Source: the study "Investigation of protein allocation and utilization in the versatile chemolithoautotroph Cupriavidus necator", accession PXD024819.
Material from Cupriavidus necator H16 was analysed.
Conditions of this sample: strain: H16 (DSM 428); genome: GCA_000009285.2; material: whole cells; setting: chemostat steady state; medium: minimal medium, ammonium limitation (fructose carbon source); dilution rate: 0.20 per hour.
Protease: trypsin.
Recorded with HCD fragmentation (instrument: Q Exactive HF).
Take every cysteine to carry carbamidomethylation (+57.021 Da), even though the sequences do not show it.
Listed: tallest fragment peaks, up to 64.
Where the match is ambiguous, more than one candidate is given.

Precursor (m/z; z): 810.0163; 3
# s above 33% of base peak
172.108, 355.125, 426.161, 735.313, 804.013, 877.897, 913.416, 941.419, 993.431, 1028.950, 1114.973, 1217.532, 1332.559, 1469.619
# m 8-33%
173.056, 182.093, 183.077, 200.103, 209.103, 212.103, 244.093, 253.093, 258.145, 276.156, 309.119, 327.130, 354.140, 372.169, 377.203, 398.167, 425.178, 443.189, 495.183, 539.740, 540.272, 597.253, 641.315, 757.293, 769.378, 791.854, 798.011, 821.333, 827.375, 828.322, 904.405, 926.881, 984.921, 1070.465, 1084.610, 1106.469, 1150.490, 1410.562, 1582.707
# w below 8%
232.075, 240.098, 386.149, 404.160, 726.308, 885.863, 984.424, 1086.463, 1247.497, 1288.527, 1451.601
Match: QAGDACATAIHDFEGDQTYTEK (confidence 99%)
Modifications: only the fixed ones; Calculated monoisotopic mass: 2427.0285 Da; Precursor error: -0.6 ppm; Bonds covered: 19 of 21; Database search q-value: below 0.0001; Species: Cupriavidus necator; Observed mass: 2427.027 Da; Order not fixed by the main ion series: G15-D16, E21-K22
Matched peaks: a2 (172.108); internal-GD (173.056); b2-H2O (182.093); b2-NH3 (183.077); b2 (200.103); internal-AC (232.075); b3-NH3 (240.098); internal-DQ (244.093); internal-HD (253.093); y2-H2O (258.145); y2 (276.156); b4-H2O (354.140); b4-NH3 (355.125); y3 (377.203); internal-ACAT (404.160); b5-H2O (425.178); b5-NH3 (426.161); b5 (443.189); b11-H2O^2 (539.740); y4 (540.272); b12-H2O^2 (597.253); y5 (641.315); y12-H2O^2 (726.308); y12^2 (735.313); b8-H2O (757.293); y6 (769.378); y13^2 (791.854); p-H2O^3 (804.013); b16-H2O^2 (821.333); y14^2 (827.375); y15^2 (877.897); b17-NH3^2 (885.863); y16-H2O^2 (904.405); y16^2 (913.416); y8 (941.419); y17-H2O^2 (984.424); y17-NH3^2 (984.921); y17^2 (993.431); y18^2 (1028.950); y9 (1070.465); y19^2 (1086.463); y20-NH3^2 (1106.469); y20^2 (1114.973); y21^2 (1150.490); y10 (1217.532); y11 (1332.559); y12-H2O (1451.601); y12 (1469.619); y13 (1582.707)